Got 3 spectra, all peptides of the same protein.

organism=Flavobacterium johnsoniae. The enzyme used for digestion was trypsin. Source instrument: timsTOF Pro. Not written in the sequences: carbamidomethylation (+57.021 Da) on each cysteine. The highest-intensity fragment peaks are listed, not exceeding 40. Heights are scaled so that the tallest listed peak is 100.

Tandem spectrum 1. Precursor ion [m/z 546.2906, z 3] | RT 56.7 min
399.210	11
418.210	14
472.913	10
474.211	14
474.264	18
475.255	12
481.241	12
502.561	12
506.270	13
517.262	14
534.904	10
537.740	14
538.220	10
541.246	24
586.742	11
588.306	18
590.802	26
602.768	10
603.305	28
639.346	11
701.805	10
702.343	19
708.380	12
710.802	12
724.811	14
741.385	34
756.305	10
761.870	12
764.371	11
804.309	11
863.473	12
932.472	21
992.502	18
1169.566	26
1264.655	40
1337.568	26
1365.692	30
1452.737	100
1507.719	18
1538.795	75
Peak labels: 474.26 = y4; 603.31 = y5; 863.47 = y7; 992.50 = y8; 1264.66 = y11; 1365.69 = y12; 1452.74 = y13; 517.26 = b6
Putative peptide: AISTSGKEFLEGIER (very high)

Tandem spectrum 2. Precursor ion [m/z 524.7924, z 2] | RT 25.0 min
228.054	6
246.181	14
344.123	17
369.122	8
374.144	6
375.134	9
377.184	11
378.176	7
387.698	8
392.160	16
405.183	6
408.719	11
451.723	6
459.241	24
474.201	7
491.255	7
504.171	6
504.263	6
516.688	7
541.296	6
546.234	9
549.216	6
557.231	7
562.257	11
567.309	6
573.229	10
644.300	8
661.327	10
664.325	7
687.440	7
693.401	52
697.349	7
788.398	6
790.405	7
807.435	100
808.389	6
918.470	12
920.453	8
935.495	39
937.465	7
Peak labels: 246.18 = y2; 693.40 = y6; 807.44 = y7; 935.50 = y8; 790.41 = y7-NH3; 918.47 = y8-NH3; 377.18 = int(YNV)
Putative peptide: IQNYNVAVK (very high)

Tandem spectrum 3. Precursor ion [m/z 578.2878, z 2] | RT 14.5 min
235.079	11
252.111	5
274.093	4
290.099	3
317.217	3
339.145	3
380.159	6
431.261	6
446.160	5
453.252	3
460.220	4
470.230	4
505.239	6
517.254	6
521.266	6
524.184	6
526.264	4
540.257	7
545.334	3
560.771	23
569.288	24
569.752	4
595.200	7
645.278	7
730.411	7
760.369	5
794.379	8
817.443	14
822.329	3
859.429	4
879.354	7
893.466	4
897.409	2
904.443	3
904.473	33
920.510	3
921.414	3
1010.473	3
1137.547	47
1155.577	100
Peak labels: 317.22 = y3; 431.26 = y4; 730.41 = y7; 817.44 = y8; 904.47 = y9; 521.27 = y10++; 252.11 = b2; 339.15 = b3; 505.24 = b10++; 822.33 = b8-NH3; 879.35 = b9-NH3; 569.29 = precursor-H2O++; 1155.58 = precursor; 290.10 = int(SSD)
Putative peptide: NHSSDALNGIK (very high)

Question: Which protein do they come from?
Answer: DNA mismatch repair protein MutS (mutS, A5FJ63).

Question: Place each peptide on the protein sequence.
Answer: AISTSGKEFLEGIER (441-455), IQNYNVAVK (749-757), NHSSDALNGIK (806-816).

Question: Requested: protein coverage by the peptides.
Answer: 4% (35 of 868 residues).